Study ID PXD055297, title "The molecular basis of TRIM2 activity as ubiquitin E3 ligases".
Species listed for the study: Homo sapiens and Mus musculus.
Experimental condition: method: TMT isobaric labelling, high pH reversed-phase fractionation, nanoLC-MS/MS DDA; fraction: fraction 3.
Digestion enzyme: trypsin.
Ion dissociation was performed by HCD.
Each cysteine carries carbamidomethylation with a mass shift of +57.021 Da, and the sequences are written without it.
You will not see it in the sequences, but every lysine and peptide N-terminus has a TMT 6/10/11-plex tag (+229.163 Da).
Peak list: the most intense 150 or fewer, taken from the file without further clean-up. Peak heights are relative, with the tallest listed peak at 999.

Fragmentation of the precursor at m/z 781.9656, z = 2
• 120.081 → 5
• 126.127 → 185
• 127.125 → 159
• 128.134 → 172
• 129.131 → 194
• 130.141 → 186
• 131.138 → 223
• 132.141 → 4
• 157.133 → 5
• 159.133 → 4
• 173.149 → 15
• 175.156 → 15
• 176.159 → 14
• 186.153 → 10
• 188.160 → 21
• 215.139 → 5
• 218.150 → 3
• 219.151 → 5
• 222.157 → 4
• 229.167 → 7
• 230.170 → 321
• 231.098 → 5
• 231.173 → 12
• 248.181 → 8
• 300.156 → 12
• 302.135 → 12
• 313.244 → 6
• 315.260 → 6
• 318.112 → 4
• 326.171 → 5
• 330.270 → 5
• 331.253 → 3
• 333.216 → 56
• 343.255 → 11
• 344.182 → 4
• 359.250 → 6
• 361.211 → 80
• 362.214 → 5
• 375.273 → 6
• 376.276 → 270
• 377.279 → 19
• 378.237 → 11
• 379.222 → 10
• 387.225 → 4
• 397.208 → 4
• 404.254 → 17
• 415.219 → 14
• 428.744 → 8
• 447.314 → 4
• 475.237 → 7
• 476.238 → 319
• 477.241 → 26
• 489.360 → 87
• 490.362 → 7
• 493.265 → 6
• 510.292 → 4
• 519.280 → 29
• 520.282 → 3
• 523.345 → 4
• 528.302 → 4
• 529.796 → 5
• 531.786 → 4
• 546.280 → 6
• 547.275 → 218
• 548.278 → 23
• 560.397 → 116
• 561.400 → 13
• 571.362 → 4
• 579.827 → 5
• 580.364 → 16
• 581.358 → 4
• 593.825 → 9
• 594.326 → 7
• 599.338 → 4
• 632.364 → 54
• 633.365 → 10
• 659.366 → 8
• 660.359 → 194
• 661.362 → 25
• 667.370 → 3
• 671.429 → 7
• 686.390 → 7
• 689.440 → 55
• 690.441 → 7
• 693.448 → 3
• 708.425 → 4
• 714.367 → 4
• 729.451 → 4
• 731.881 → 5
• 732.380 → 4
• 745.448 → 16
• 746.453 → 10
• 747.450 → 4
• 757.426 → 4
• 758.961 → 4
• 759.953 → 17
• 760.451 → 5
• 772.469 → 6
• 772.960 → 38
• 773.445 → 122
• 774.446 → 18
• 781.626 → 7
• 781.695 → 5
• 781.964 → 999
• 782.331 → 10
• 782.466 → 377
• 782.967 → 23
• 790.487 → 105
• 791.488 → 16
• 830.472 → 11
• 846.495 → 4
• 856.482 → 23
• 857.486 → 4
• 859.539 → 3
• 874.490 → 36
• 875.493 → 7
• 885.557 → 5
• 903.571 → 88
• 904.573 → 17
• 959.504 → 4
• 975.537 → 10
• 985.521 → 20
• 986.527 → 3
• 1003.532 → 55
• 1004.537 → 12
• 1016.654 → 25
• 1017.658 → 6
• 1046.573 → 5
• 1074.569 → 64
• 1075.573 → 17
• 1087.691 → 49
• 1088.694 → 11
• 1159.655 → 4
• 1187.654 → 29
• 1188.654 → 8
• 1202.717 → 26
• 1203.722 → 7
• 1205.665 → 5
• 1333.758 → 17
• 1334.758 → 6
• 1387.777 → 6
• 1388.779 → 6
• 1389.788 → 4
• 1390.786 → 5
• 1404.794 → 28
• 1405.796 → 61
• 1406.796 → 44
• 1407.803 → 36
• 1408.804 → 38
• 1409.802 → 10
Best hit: MDAILTEAIK, near certain
Chemical formula: C64[13C]8H125N13[15N]2O20S
Calculated monoisotopic mass: 1561.9155 Da
Error: +0.7 ppm
Intensity explained: 89%
Bond coverage: 9 of 9
Fragment assignments: 126.127 = reporter ion, 127.125 = reporter ion, 128.134 = reporter ion, 129.131 = reporter ion, 130.141 = reporter ion, 131.138 = reporter ion, 132.141 = reporter ion 13C, 215.139 = internal LT, 230.170 = tag ion, 231.098 = internal TE, 231.173 = tag ion 13C, 300.156 = internal DAI, 302.135 = internal TEA, 326.171 = internal LTE-H2O, 333.216 = a(1)+, 344.182 = internal LTE, 359.250 = y(1)-NH3+, 361.211 = b(1)+, 362.214 = b(1)+ 13C, 376.276 = y(1)+, 377.279 = y(1)+ 13C, 415.219 = internal LTEA, 476.238 = b(2)+, 477.241 = b(2)+ 13C, 489.360 = y(2)+, 490.362 = y(2)+ 13C, 519.280 = a(3)+, 520.282 = a(3)+ 13C, 547.275 = b(3)+, 548.278 = b(3)+ 13C, 560.397 = y(3)+, 561.400 = y(3)+ 13C, 632.364 = a(4)+, 633.365 = a(4)+ 13C, 660.359 = b(4)+, 661.362 = b(4)+ 13C, 671.429 = y(4)-H2O+, 689.440 = y(4)+, 690.441 = y(4)+ 13C, 745.448 = a(5)+, 746.453 = a(5)+ 13C, 747.450 = a(5)+ 13C2, 772.960 = p-H2O++, 773.445 = b(5)+, 774.446 = b(5)+ 13C, 781.964 = p++, 782.466 = p++ 13C, 782.967 = p++ 13C2, 790.487 = y(5)+, 791.488 = y(5)+ 13C, 846.495 = a(6)+, 856.482 = b(6)-H2O+, 857.486 = b(6)-H2O+ 13C, 874.490 = b(6)+, 875.493 = b(6)+ 13C, 885.557 = y(6)-H2O+, 903.571 = y(6)+, 904.573 = y(6)+ 13C, 975.537 = a(7)+, 985.521 = b(7)-H2O+, 986.527 = b(7)-H2O+ 13C, 1003.532 = b(7)+, 1004.537 = b(7)+ 13C, 1016.654 = y(7)+, 1017.658 = y(7)+ 13C, 1046.573 = a(8)+, 1074.569 = b(8)+, 1075.573 = b(8)+ 13C, 1087.691 = y(8)+, 1088.694 = y(8)+ 13C, 1159.655 = a(9)+, 1187.654 = b(9)+, 1188.654 = b(9)+ 13C, 1202.717 = y(9)+, 1203.722 = y(9)+ 13C